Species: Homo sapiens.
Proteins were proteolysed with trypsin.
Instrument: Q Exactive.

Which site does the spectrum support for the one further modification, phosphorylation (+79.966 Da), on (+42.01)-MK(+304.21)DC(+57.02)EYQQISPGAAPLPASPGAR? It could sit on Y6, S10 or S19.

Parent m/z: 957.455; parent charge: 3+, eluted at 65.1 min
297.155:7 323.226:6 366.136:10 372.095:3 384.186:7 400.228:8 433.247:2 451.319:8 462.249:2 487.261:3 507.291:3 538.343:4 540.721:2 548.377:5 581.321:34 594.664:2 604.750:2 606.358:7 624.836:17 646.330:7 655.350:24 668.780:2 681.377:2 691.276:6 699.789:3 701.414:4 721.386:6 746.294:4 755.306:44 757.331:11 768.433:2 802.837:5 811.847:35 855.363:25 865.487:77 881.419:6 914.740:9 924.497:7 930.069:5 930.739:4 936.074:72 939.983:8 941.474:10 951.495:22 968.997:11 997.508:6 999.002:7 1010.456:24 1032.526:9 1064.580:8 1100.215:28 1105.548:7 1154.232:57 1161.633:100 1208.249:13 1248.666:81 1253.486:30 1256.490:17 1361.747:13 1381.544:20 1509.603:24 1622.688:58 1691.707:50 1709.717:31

The modification resides on Y6; written in full, (+42.01)-MK(+304.21)DC(+57.02)EY(+79.97)QQISPGAAPLPASPGAR. Take b8^2+ at 755.306, y14 at 1248.666 and b9 at 1622.688: this evidence fits Y6 and not S10. Modification at Y6 explains y9 at 865.487, y13 at 1161.633 and y14 at 1248.666; modification at S19 does not.

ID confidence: secure, 99%
Ions assigned: 297.155 internal-PGAA, 372.095 internal-Y(+79.97)Q, 400.228 y4, 433.247 y9^2+, 487.261 y5, 507.291 internal-PGAAPL, 581.321 y13^2+, 606.358 b2, 624.836 y14^2+, 655.350 y7, 681.377 y15^2+, 691.276 b7^2+, 721.386 b3, 746.294 b8-H2O^2+, 755.306 b8^2+, 768.433 y8, 802.837 b9-H2O^2+, 811.847 b9^2+, 855.363 b10^2+, 865.487 y9, 881.419 b4, 1010.456 b5, 1064.580 y12, 1161.633 y13, 1248.666 y14, 1253.486 b6, 1361.747 y15, 1381.544 b7, 1509.603 b8, 1622.688 b9, 1691.707 b10-H2O, 1709.717 b10